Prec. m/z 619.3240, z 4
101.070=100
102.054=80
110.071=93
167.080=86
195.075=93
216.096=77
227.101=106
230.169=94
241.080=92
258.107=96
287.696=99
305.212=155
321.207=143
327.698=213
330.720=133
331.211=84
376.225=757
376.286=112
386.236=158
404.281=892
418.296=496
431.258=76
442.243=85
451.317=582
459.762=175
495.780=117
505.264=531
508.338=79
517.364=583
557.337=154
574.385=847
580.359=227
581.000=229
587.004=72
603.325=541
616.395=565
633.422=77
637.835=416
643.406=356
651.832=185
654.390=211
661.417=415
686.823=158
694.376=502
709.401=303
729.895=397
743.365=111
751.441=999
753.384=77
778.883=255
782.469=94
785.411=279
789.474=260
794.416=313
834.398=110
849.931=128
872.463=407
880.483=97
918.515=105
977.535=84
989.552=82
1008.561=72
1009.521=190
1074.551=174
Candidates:
  (tmtpro)-VLGSQEALS(ph)PVHYEEK(tmtpro) (prob. 99%)
Chemical formula: C95[13C]14H175N22[15N]4O36P
Precursor mass error: -3.3 ppm
Measured neutral mass: 2473.267 Da
Residues the ladder does not order: P10-V11
Fragment assignments:
101.070=100 [imm. Q]
102.054=80 [imm. E]
110.071=93 [imm. H]
167.080=86 [unknown]
195.075=93 [unknown]
216.096=77 [SQ internal]
227.101=106 [unknown]
230.169=94 [unknown]
241.080=92 [unknown]
258.107=96 [QE internal]
287.696=99 [unknown]
305.212=155 [tag ion]
321.207=143 [unknown]
327.698=213 [unknown]
330.720=133 [unknown]
331.211=84 [unknown]
376.225=757 [unknown]
376.286=112 [a1]
386.236=158 [unknown]
404.281=892 [b1]
418.296=496 [unknown]
431.258=76 [unknown]
442.243=85 [unknown]
451.317=582 [y1]
459.762=175 [unknown]
495.780=117 [unknown]
505.264=531 [y5^2]
508.338=79 [unknown]
517.364=583 [b2]
557.337=154 [unknown]
574.385=847 [b3]
580.359=227 [y2]
581.000=229 [unknown]
587.004=72 [unknown]
603.325=541 [y7^2]
616.395=565 [unknown]
633.422=77 [a4]
637.835=416 [y8-H3PO4^2]
643.406=356 [b4-H2O]
651.832=185 [unknown]
654.390=211 [unknown]
661.417=415 [b4]
686.823=158 [y8^2]
694.376=502 [y9-H3PO4^2]
709.401=303 [y3]
729.895=397 [y10-H3PO4^2]
743.365=111 [y9^2]
751.441=999 [unknown]
753.384=77 [unknown]
778.883=255 [y10^2]
782.469=94 [unknown]
785.411=279 [unknown]
789.474=260 [b5]
794.416=313 [y11-H3PO4^2]
834.398=110 [y11-H2O^2]
849.931=128 [unknown]
872.463=407 [y4]
880.483=97 [unknown]
918.515=105 [b6]
977.535=84 [unknown]
989.552=82 [b7]
1008.561=72 [unknown]
1009.521=190 [y5]
1074.551=174 [unknown]

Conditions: Sample conditions: fraction: 1. Protein cleavage by trypsin. Tandem mass spectra were obtained by HCD.